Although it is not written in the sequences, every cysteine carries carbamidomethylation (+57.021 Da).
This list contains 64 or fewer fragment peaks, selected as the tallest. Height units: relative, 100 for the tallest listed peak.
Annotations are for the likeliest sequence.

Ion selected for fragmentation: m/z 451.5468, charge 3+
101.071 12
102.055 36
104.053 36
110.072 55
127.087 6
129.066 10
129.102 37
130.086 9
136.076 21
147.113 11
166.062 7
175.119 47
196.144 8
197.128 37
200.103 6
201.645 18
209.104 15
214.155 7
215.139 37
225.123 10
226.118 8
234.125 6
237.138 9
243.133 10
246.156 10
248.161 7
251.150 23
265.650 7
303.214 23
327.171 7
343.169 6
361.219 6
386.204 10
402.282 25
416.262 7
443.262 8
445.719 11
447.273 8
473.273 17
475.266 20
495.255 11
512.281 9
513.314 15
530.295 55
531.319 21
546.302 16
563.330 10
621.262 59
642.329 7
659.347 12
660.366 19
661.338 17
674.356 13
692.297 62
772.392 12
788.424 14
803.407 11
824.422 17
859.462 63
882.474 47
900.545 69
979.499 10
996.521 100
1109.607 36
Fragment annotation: Imm-Q = 101.071 | Imm-M = 104.053 | y1-H2O = 129.102 | y1-NH3 = 130.086 | Imm-Y = 136.076 | y1 = 147.113 | y4²⁺ = 237.138 | y2 = 248.161 | y5²⁺ = 265.650 | b3 = 343.169 | y4 = 473.273 | y5-H2O = 512.281 | y5 = 530.295 | b5 = 621.262 | y6 = 661.338 | b6 = 692.297
Putative peptide: ARDYDAMGPQTK (confidence 99%)
PTMs: none
Explained intensity: 27%
Bonds covered: 7 of 11
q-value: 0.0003
From protein: RuvB-like helicase (NEMVEDRAFT_v1g243663, A7S8Z2)
Position in protein: 336-347
Organism: Nematostella vectensis
Precursor neutral mass: 1351.619 Da
Order taken from the database: A1-D3, Y4-D5, P9-Q10

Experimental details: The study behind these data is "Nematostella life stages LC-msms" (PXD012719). The origin of the sample is Nematostella vectensis. The proteins underwent trypsin digestion. The measurements were made on Q Exactive. Fragment peaks have been charge-reduced to 1+ wherever their charge could be determined.